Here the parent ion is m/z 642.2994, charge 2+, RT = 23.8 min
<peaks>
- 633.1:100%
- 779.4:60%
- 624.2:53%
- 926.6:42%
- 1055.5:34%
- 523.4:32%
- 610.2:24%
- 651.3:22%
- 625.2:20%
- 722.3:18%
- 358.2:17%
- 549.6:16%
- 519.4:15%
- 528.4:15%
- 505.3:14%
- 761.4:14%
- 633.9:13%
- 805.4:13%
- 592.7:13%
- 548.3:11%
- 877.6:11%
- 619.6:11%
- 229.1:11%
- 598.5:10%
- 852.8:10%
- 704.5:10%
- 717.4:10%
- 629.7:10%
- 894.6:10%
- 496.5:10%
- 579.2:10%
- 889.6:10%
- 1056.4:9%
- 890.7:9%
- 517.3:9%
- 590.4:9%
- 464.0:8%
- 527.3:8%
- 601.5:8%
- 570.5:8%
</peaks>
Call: VEEFGAQGM[Oxidation]TAK (prob. 99%)
Molecular formula: C54H86N14O20S
Calculated monoisotopic mass: 1282.5864 Da
Precursor error: -1.6 ppm
Share of listed intensity explained: 55%
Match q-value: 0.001
Assigned peaks: 229.1 = b2+; 358.2 = b3+; 464.0 = y9++; 505.3 = b4+; 523.4 = y5+; 528.4 = y10++; 592.7 = y11++; 633.1 = p-H2O++; 651.3 = y6+; 722.3 = y7+; 761.4 = b7+; 779.4 = y8+; 926.6 = y9+; 1055.5 = y10+; 1056.4 = y10+ iso1

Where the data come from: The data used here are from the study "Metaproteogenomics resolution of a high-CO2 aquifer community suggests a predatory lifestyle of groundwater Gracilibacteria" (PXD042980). Sample conditions: organism: groundwater microbial community; material: filtered groundwater biomass; setting: high-CO2 cold-water geyser groundwater; extract: SDS protein extract, in-gel tryptic digest. The proteins were cleaved with trypsin. The instrument in this experiment was LTQ Orbitrap Elite; ions were fragmented by CID. Expect fragment mass errors of up to 0.5 m/z.